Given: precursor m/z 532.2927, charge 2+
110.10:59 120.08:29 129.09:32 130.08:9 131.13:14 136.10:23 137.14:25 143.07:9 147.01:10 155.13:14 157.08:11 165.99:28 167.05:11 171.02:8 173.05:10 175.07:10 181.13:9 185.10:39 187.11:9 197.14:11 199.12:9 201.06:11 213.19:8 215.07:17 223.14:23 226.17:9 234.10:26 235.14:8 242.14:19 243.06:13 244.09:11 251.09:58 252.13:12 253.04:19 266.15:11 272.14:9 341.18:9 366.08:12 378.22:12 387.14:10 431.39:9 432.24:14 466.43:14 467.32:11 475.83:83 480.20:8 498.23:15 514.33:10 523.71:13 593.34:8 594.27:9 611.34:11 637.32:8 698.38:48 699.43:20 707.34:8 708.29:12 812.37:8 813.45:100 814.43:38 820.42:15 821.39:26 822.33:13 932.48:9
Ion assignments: y1+ +R(+10.01) at 185.10, y4+ +AIE at 498.23, y5+ +L at 611.34, y6+ +S at 698.38, y7+ +D at 813.45, y8++ +H at 475.83, b2+ +LH at 251.09, b3+ +D at 366.08, b6+ +SLA at 637.32, y5-H2O+ at 593.34, y8-H2O+ at 932.48, a2+ at 223.14, immonium H at 110.10, y6+ isotope at 699.43, y7+ isotope at 814.43
Likeliest peptide: LHDSLAIER(+10.01) (confidence 99%)
Modified residues: a heavy SILAC label on R9 | Molecular formula: C39[13C]6H76N10[15N]4O15 | Monoisotopic mass: 1062.5697 Da | Precursor error: +1.1 ppm | Intensity explained: 45% | Cleavages seen: 7 of 8 | Organism: Homo sapiens | Residues the ladder does not order: I7-E8

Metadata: Species: Homo sapiens. Mass spectrometer: Orbitrap Fusion. Low-resolution MS/MS; allow 0.5 m/z on fragment masses.